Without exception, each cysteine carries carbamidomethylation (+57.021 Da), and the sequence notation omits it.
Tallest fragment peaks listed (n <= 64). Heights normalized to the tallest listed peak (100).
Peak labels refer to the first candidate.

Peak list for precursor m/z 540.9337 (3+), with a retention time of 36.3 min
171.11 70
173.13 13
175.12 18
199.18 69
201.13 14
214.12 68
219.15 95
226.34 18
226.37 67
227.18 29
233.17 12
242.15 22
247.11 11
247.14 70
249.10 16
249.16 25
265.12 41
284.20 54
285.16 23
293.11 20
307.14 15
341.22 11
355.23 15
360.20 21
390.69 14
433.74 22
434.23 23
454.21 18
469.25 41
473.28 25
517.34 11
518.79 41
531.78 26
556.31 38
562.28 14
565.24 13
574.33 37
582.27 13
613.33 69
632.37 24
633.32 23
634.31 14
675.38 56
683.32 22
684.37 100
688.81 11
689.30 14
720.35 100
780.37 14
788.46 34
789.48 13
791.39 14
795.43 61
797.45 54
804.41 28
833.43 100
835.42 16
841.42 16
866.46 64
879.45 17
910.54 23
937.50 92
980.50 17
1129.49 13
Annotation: {"y2+": 307.14, "y3+": 454.21, "y4+": 582.27, "y5+": 683.32, "y6+": 780.37, "y6++": 390.69, "y9+": 1129.49, "y9++": 565.24, "b2+": 227.18, "b3+": 355.23, "b7+": 841.42, "y11-H2O++": 688.81, "y11-NH3++": 689.30, "a2+": 199.18}
Best candidate: LIQHFDSPTQFCK, probability 90%
Molecular formula: C73H109N19O21S
Calculated mass: 1619.7766 Da
Error: +1.6 ppm
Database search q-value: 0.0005
Protein: Protein furry homolog-like (FRYL, O94915)
Residues: 2111-2123
Precursor neutral mass: 1619.779 Da

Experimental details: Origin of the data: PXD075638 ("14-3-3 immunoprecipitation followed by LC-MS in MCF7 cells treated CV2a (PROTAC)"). Taxon: Homo sapiens. Experimental condition: strain: MCF7; material: cells; extract: pan-14-3-3 immunoprecipitation. Peptides were generated by digestion with trypsin. Spectra were acquired by HCD fragmentation; the instrument was Orbitrap Exploris 480.